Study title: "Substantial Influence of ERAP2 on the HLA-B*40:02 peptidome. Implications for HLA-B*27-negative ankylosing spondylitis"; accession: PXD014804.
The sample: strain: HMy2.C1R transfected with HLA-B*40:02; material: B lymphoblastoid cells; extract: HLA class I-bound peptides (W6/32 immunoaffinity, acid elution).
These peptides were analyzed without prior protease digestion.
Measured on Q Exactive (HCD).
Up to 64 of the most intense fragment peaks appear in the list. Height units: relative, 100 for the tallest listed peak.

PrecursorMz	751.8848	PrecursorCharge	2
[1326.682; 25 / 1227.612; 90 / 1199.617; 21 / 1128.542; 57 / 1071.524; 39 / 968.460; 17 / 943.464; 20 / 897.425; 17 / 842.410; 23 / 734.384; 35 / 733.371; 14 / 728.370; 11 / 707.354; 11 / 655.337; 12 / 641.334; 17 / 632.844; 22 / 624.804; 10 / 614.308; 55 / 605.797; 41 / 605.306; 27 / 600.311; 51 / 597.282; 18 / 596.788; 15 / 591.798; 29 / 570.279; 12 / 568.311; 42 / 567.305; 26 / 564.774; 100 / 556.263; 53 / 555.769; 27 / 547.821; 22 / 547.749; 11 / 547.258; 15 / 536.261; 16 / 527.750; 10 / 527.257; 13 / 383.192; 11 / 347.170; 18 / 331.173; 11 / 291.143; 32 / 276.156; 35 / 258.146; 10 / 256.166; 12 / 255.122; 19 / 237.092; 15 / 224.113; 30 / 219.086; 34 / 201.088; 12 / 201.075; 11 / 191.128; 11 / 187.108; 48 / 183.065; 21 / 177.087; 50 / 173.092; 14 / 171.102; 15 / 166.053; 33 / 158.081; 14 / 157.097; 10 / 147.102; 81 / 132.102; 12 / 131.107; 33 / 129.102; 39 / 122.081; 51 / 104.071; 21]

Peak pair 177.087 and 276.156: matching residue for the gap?
A difference of 99.069 is observed; it matches valine (V), residue mass 99.068.

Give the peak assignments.
b11^2+ at 564.77; b12 at 1227.61; b11 at 1128.54; b12^2+ at 614.31; b11-17^2+ at 556.26; y2 at 177.09; internal VS at 187.11; b12-17^2+ at 605.80; b10 at 1071.52; internal GV-28 at 129.10; y3 at 276.16; b11-18^2+ at 555.77; b12-18^2+ at 605.31; b13 at 1326.68; b8 at 842.41; a12 at 1199.62; b9 at 943.46; b6 at 641.33; b10^2+ at 536.26; a2 at 173.09; b10-18^2+ at 527.26; internal GVV at 256.17; b13-17^2+ at 655.34; b2 at 201.09; b7 at 728.37; b14^2+ at 707.35; internal GV at 157.10; b10-17^2+ at 527.75; y3-18 at 258.15

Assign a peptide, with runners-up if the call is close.
AENGRLSNTQGVVSA
Confidence: secure
Could also be: none found